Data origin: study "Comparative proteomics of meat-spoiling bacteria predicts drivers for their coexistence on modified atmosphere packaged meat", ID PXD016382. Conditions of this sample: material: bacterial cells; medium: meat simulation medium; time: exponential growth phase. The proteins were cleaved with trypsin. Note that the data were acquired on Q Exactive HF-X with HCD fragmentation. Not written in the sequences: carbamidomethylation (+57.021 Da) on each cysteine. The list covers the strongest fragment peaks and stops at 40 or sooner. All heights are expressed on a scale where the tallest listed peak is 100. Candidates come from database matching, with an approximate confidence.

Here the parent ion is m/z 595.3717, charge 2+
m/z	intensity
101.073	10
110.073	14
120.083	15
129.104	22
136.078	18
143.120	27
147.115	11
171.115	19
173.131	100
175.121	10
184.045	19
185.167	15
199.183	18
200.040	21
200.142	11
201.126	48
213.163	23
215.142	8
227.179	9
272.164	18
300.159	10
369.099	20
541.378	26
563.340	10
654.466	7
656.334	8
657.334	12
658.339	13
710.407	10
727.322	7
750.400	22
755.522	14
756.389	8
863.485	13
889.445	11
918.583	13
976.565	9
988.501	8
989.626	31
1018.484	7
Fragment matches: {"y1 +K": 147.115, "y5": 541.378, "y6 +L": 654.466, "y8 +YT": 918.583, "y9 +A": 989.626, "b2 +TV": 201.126, "b3 +A": 272.164, "y1-H2O": 129.104, "y2-H2O": 200.142, "a2": 173.131, "imm. Y": 136.078}
Candidate: TVAYTLPILAK (99%)
Mods: none
Mass error: +14.3 ppm
Explained intensity: 44%
Cleavages seen: 5 of 10
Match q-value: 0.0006
Organism: Carnobacterium maltaromaticum
Neutral mass: 1188.729 Da